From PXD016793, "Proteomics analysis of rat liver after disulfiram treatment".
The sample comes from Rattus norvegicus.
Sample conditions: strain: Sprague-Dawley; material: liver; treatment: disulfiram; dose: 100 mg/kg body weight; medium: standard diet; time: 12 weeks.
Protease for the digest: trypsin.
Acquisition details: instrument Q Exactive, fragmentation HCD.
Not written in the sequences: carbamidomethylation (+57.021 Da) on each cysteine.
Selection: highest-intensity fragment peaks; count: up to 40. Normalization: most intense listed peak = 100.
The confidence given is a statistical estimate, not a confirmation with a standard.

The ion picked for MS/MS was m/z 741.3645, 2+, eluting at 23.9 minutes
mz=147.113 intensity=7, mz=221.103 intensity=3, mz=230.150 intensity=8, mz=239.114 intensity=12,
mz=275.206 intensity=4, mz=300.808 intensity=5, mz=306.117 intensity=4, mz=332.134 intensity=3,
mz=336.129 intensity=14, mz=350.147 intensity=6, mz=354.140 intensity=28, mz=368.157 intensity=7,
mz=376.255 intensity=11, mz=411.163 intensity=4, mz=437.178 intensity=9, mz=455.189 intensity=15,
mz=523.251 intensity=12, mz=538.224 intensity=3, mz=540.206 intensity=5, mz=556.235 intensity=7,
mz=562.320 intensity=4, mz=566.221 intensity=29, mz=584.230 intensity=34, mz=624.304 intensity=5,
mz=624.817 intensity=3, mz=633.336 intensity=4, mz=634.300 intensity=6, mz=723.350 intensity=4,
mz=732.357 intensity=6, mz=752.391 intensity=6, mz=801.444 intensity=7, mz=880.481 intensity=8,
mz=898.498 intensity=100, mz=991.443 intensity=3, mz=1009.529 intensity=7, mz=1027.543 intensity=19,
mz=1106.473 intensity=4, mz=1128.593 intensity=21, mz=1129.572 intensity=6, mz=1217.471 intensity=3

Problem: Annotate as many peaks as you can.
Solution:
ion	m/z
y1	147.11
y2	275.21
y3	376.26
y5	562.32
y8	801.44
y9	898.50
y10	1027.54
y11	1128.59
b3	354.14
b4	455.19
b5	584.23
b10	991.44
b11	1106.47
y9-H2O	880.48
y10-H2O	1009.53
y12-NH3²⁺	624.82
b3-H2O	336.13
b4-H2O	437.18
b5-H2O	566.22
a5	556.24
precursor-H2O²⁺	732.36
int HT-H2O	221.10
int TK	230.15
int HT	239.11
int EHT-H2O	350.15
int EHT	368.16
int PPAAAD	523.25

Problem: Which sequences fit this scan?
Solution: SEHTEPPAAADTKK (confident, 99%)

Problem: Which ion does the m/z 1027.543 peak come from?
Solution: m/z 1027.543 is labelled y10, which refers to the last 10 residues (EPPAAADTKK), charge 1+.